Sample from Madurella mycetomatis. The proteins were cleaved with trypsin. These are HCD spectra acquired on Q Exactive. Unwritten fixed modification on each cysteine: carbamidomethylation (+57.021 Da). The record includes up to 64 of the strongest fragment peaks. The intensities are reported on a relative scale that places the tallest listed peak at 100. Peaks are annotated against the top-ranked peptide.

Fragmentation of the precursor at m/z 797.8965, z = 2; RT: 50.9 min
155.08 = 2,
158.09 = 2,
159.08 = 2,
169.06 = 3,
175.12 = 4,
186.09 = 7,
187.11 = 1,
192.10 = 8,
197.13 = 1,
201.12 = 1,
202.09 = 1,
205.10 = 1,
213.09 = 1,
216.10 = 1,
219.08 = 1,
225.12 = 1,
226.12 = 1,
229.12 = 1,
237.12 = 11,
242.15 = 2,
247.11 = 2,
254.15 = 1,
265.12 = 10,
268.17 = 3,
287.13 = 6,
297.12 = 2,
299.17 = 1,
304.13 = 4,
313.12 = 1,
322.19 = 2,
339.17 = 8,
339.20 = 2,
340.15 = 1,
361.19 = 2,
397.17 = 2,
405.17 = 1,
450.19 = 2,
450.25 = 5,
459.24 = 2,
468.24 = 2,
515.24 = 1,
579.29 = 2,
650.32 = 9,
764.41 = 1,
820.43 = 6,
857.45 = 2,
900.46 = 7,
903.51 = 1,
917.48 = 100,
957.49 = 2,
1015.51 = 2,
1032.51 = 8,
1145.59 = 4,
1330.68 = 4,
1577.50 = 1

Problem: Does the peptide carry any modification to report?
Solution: Nope.

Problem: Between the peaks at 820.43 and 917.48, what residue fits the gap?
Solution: They sit 97.05 apart, and that matches proline (P) (residue mass 97.05).

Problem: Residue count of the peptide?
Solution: Residue count: 14.

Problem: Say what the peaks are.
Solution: 175.12 y1 +R | 322.19 y2 +F | 450.25 y3 +Q | 579.29 y4 +E | 650.32 y5 +A | 820.43 y7 +GL | 917.48 y8 +P | 459.24 y8^2 | 1032.51 y9 +D | 1145.59 y10 +L | 1330.68 y12 +GQ | 265.12 b2 +YT | 450.19 b4 +GQ | 158.09 y1-17 | 900.46 y8-17 | 247.11 b2-18 | 304.13 b3-18 | 237.12 a2 | 155.08 PG internal | 159.08 TG internal | 186.09 GQ internal | 201.12 LD-28 internal | 213.09 DP internal | 229.12 LD internal | 242.15 QL internal | 268.17 PGL internal | 287.13 TGQ internal | 299.17 GQL internal | 339.20 PGLA internal | 405.17 EQF internal | 468.24 PGLAE internal

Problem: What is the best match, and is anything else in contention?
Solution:
1. YTGQLDPGLAEQFR | 0.99

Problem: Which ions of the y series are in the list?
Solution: y1, y2, y3, y4, y5, y7, y8, y9, y10 and y12.

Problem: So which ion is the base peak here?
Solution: The peak at m/z 917.48 is assigned to y8, which represents the last 8 residues (PGLAEQFR), charge 1+.

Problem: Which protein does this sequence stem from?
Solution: SWI/SNF and RSC complexes subunit ssr4 (MMYC01_202867, A0A175W9H5), residues 349 to 362.